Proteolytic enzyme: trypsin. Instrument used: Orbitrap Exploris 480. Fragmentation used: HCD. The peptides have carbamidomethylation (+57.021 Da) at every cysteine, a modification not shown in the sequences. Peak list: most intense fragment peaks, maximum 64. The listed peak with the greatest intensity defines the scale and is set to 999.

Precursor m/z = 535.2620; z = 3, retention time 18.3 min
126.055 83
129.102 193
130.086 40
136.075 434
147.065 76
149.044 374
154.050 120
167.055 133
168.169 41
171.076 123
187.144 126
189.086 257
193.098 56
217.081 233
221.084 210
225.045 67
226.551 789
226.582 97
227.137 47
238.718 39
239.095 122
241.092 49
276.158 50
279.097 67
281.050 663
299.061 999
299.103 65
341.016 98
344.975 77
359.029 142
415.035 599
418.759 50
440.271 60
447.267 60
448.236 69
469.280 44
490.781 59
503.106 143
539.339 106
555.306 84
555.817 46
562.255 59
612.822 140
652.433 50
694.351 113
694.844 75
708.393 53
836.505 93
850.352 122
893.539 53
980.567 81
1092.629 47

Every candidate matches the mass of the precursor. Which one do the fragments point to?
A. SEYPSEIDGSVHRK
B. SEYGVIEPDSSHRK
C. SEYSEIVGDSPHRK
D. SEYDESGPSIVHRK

D, sequence SEYDESGPSIVHRK. Match counts for b and y ions: 5 for A, 4 for B, 5 for C and 13 for D.

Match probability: 99%
Peak labels: 129.102 (y1-18); 130.086 (y1-17); 136.075 (immonium Y); 189.086 (a2); 217.081 (b2); 418.759 (y7^2); 440.271 (y3); 447.267 (y8^2); 490.781 (y9^2); 539.339 (y4); 555.306 (y10^2); 612.822 (y11^2); 652.433 (y5); 694.351 (y12^2); 836.505 (y7); 893.539 (y8); 980.567 (y9)